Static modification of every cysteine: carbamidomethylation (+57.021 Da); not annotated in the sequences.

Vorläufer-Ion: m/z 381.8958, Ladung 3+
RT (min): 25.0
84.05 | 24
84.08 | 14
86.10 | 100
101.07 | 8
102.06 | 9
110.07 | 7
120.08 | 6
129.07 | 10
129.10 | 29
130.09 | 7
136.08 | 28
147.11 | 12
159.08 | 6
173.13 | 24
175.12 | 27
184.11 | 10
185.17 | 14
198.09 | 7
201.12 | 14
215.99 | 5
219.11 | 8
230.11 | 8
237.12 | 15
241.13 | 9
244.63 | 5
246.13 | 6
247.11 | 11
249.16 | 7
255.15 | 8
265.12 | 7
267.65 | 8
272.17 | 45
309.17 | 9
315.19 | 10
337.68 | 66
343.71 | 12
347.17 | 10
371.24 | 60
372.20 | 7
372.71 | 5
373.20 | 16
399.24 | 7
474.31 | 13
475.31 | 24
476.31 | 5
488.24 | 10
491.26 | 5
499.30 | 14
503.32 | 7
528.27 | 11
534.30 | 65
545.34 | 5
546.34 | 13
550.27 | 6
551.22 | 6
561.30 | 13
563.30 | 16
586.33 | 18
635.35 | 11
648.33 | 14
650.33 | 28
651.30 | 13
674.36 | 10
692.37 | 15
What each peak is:
y1 147.11
y4 503.32
b3 399.24
b4 528.27
y1-H2O 129.10
y1-NH3 130.09
a3 371.24
immonium E-H2O 84.05
immonium K-NH3 84.08
immonium L/I 86.10
immonium E 102.06
Top candidate: RIEELEKVK
Confidence in the match: highly likely, 95%
Formula: C50H90N14O16 | Precursor error: -0.3 ppm | Backbone bonds with an ion: 4 of 8 | Protein: NADP-dependent 3-hydroxy acid dehydrogenase YdfG (Esi_0000_0399, D8LBE2) | Precursor neutral mass: 1142.666 Da | Order not fixed by the main ion series: R1-E3, E6-V8

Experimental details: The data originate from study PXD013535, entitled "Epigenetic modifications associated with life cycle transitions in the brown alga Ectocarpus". The specimen is from Ectocarpus siliculosus. Sample conditions: strain: Ec32; material: histones from isolated nuclei; extract: acid-extracted histones, SDS-PAGE gel band, protease digest. Digestion enzyme: trypsin. Peptides were fragmented with HCD and the spectra were recorded on Q Exactive HF-X.